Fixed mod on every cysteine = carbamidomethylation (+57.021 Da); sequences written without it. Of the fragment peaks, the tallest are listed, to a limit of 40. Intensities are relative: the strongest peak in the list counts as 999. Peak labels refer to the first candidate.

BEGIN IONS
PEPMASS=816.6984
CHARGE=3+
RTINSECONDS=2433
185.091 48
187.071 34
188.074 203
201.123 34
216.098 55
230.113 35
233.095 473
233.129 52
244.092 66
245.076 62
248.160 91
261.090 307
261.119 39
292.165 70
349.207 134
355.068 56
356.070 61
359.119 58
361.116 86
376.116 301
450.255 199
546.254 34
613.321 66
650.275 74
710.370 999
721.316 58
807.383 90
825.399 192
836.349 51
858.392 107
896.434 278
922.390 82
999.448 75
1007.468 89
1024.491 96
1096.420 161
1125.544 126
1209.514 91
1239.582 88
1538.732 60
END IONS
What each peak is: 187.071 [int DA], 216.098 [int NT], 230.113 [int TQ], 233.095 [a2], 244.092 [int DAG], 245.076 [int ED], 248.160 [y2], 261.090 [b2], 292.165 [int YK], 349.207 [y3], 359.119 [int DAGD], 376.116 [b3], 450.255 [y4], 613.321 [y5], 710.370 [y6], 807.383 [y7-H2O], 825.399 [y7], 896.434 [y8], 1007.468 [y9-NH3], 1024.491 [y9], 1096.420 [b10], 1125.544 [y10], 1209.514 [b11], 1239.582 [y11], 1538.732 [y14]
Interpretation: MEDAGDYKADINTQADPYTTTK [99%]
Theoretical neutral mass: 2447.0798 Da; Mass error: -2.6 ppm; Backbone bonds with an ion: 14 of 21; Protein match: SLAM family member 5 (CD84, Q9UIB8); Order taken from the database: M1-E2, A4-K8, A9-D10, T21-K22

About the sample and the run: The specimen is from Homo sapiens. Proteomic study of a single rheumatoid arthritis patient with inadequate response to DMARDs, sampled before and after 4 months of IL6 receptor inhibition with tocilizumab. Five leukocyte populations (CD14, CD4, CD8, CD19, CD56) were isolated by positive enrichment and profiled, with three replicate runs per population and time point. Experimental condition: clinical group: rheumatoid arthritis; material: CD8+ T cells; treatment: tocilizumab; time: 4 months; method: LC-MS/MS Q Exactive. Enzyme: trypsin. MS2 fragmentation method: HCD.